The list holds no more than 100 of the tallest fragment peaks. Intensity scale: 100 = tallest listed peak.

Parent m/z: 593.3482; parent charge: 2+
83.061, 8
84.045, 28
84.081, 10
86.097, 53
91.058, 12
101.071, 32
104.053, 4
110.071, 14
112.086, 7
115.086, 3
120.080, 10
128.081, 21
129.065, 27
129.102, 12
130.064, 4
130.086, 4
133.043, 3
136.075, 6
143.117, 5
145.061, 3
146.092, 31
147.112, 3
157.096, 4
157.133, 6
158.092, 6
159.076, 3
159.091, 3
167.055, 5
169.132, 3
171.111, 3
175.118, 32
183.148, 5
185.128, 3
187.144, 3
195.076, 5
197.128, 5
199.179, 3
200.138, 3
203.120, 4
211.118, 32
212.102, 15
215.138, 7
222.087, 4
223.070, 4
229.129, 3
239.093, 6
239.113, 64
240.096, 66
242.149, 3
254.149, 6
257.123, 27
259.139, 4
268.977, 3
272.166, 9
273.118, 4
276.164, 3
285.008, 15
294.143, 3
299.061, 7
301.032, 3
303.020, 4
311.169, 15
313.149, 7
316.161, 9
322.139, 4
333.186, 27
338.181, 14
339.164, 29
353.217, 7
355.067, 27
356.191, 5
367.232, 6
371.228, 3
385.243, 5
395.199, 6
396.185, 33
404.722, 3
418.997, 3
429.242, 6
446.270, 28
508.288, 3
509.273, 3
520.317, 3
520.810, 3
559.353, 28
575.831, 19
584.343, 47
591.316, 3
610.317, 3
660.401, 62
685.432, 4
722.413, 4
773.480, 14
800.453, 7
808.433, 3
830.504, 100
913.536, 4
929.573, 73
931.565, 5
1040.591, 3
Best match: QQVGLTLLGTR
Estimated confidence: firm
Runners-up: none
Modifications: none | Molecular formula: C51H92N16O16 | Calculated mass: 1184.6877 Da | Error: -4.9 ppm | Explained intensity: 66% | Protein: Putative Universal stress protein (NITMOv2_3831, A0A0K2GGY3) | Protein's organism: Nitrospira moscoviensis | Measured neutral mass: 1184.682 Da
Fragment ions:
ion	m/z
Imm-Q-NH3	84.05
Imm-L/I	86.10
a1	101.07
Imm-R-NH3	112.09
int VG-CO	129.10
int GL-CO	143.12
int VG	157.10
y1-NH3	158.09
int GT	159.08
int GL	171.11
y1	175.12
int LT-CO	187.14
int LT-H2O	197.13
int LT	215.14
a2	229.13
b2-H2O	239.11
b2-NH3	240.10
b2	257.12
y2-NH3	259.14
y2	276.16
y3-NH3	316.16
y3	333.19
b3-H2O	338.18
b3-NH3	339.16
b3	356.19
int VGLT	371.23
int GLTL	385.24
b4-H2O	395.20
b4-NH3	396.19
y4-NH3	429.24
y4	446.27
b5-H2O	508.29
b5-NH3	509.27
y10-H2O²⁺	520.32
y10-NH3²⁺	520.81
y5	559.35
p-H2O²⁺	584.34
b6-NH3	610.32
y6	660.40
b7-H2O	722.41
y7	773.48
y8	830.50
y9	929.57

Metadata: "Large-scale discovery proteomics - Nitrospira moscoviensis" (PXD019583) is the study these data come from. Species sampled: Nitrospira moscoviensis. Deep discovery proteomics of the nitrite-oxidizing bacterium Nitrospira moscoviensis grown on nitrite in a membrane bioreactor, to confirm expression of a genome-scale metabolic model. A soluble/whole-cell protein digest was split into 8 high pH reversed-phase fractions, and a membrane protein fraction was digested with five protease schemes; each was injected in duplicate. Recorded for this sample: run type: fraction series; strain: M-1; genome: NZ_CP011801.1; material: cells; medium: NOB mineral salts medium with nitrite; setting: membrane bioreactor, steady state; extract: soluble protein fraction, high pH reversed-phase fractionated; fraction: high pH fraction 6. Cleaved with trypsin. Run on Q Exactive.